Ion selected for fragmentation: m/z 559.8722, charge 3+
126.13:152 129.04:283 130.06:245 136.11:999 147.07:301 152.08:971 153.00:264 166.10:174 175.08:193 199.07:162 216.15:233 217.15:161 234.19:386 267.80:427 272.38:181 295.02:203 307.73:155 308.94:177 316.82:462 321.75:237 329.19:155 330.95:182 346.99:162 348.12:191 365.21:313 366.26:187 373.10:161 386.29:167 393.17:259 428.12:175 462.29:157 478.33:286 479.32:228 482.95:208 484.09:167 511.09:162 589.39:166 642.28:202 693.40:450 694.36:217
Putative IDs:
- S[Phospho]RS[Phospho]PS[Phospho]TESQLMSK	fair, 75%
- S[Phospho]RS[Phospho]PST[Phospho]ESQLMSK	speculative, 15%
Positional isomers that this scan does not fully resolve.
Protein: Beta-adducin (Add2, Q9QYB8)
Fragment ions (first sequence):
147.07  y1
216.15  y2-H2O
234.19  y2
329.19  b5-H3PO4 2+
365.21  y3
393.17  b3-H3PO4
462.29  y8 2+
478.33  y4
693.40  y6
694.36  y6 iso1

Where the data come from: Organism(s): Mus musculus. The measurements were made on Orbitrap Fusion Lumos. Expect fragment mass errors of up to 0.5 m/z.